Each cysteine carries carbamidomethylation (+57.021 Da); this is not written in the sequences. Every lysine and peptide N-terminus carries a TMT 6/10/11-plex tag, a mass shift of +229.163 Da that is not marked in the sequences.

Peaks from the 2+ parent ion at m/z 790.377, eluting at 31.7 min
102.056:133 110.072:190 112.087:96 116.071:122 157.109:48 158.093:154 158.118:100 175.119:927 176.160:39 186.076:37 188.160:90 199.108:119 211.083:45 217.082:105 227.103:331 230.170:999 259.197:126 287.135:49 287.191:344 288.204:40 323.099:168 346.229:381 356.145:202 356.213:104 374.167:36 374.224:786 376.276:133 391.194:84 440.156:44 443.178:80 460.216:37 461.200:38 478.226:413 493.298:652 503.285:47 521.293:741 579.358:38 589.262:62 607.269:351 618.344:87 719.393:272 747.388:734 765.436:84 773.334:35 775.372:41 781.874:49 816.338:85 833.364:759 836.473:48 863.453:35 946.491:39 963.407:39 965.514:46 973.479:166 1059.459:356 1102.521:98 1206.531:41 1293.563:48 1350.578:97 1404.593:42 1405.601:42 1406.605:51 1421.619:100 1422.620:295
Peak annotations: {"Imm-E": 102.056, "Imm-R-NH3": 112.087, "y1-H2O+": 157.109, "y1-NH3+": 158.093, "y1+": 175.119, "PE-CO internal": 199.108, "ES internal": 217.082, "PE internal": 227.103, "intact tag": 230.170, "a1+": 259.197, "y2-NH3+": 287.135, "b1+": 287.191, "a2+": 346.229, "EPE internal": 356.145, "b2-H2O+": 356.213, "y3-NH3+": 374.167, "b2+": 374.224, "y3+": 391.194, "PEES internal": 443.178, "y4-H2O+": 460.216, "y4-NH3+": 461.200, "y4+": 478.226, "a3+": 493.298, "b3-H2O+": 503.285, "b3+": 521.293, "y5-H2O+": 589.262, "y5+": 607.269, "b4+": 618.344, "a5+": 719.393, "b5+": 747.388, "y7-NH3+": 816.338, "y7+": 833.364, "b7+": 973.479, "y9+": 1059.459, "b8+": 1102.521, "y10+": 1206.531, "y11+": 1293.563}
Suggested sequence: GSFPEPEESSER, firm
Chemical formula: C64[13C]4H103N16[15N]O26
Calculated monoisotopic mass: 1578.7365 Da
Explained intensity: 83%
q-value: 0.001
Organism: Mus musculus

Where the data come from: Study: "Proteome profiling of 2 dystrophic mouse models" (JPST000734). The analysed material came from Mus musculus. Experimental condition: strain: C57BL/6 background; material: tibialis anterior muscle; health: mixed: healthy and Duchenne muscular dystrophy models; time: 16 weeks of age; multiplexed genotypes: wild type, mdx, mdx52 (3 mice each); fraction: IEF fraction 26. The peptides come from proteins digested with trypsin. The fragmentation method was HCD, and the measurements were made on Q Exactive.